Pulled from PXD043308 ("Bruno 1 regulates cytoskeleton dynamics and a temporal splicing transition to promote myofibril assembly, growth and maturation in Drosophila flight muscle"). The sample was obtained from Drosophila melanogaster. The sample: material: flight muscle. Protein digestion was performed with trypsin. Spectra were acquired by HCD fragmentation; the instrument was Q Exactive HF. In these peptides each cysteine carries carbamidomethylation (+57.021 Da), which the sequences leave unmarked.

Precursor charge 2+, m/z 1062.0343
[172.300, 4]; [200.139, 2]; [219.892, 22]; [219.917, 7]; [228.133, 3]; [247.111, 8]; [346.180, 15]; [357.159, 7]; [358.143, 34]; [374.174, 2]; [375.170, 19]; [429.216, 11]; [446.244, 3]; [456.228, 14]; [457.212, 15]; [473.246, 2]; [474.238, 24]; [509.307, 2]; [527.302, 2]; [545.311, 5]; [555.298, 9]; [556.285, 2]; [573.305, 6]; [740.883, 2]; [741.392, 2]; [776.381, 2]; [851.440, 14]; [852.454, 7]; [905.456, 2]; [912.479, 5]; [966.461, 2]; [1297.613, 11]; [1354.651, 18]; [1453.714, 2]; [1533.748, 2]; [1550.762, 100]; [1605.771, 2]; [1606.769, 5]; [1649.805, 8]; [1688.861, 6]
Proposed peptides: {"QVM[Oxidation]VVPVGPAYDQYAQSVR": "99%"}
Modified residues: oxidation on M3
Molecular formula: C94H147N25O29S
Monoisotopic mass: 2122.0517 Da
Precursor mass error: +1.1 ppm
Intensity explained: 80%
Backbone bonds with an ion: 9 of 18
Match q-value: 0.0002
Species: Drosophila melanogaster
Stretches of unproven order: Q1-V2, P9-Y11, Q13-R19
Interpreted peaks: 200.139 -> a2+, 228.133 -> b2+, 247.111 -> internal-VM[Oxidation], 346.180 -> internal-VM[Oxidation]V, 357.159 -> b3-H2O+, 358.143 -> b3-NH3+, 375.170 -> b3+, 446.244 -> a4+, 456.228 -> b4-H2O+, 457.212 -> b4-NH3+, 474.238 -> b4+, 509.307 -> b5-CH4SO+, 545.311 -> a5+, 555.298 -> b5-H2O+, 556.285 -> b5-NH3+, 573.305 -> b5+, 851.440 -> y7+, 966.461 -> y8+, 1297.613 -> y11+, 1354.651 -> y12+, 1453.714 -> y13+, 1533.748 -> y14-NH3+, 1550.762 -> y14+, 1649.805 -> y15+